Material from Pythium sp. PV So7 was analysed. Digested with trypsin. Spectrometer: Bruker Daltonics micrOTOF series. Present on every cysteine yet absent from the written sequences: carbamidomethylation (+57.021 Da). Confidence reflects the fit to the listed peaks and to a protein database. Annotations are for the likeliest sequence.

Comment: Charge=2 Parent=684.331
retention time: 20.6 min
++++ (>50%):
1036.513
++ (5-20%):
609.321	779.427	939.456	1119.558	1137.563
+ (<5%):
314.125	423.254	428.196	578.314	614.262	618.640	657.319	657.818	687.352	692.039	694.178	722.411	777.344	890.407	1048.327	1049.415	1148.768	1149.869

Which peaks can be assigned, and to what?
y(3)+ +YLK (423.254) | y(5)+ +GE (609.321) | y(6)+ +L (722.411) | y(7)+ +G (779.427) | y(8)+ +C (939.456) | y(9)+ +P (1036.513) | y(10)+ +T (1137.563) | y(10)-H2O+ (1119.558) | int PCGL (428.196) | int PCGLGE (614.262)

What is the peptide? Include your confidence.
- ETTPCGLGEYLK (very strong)

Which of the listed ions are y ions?
y3, y5, y6, y7, y8, y9 and y10.

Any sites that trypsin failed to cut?
None present.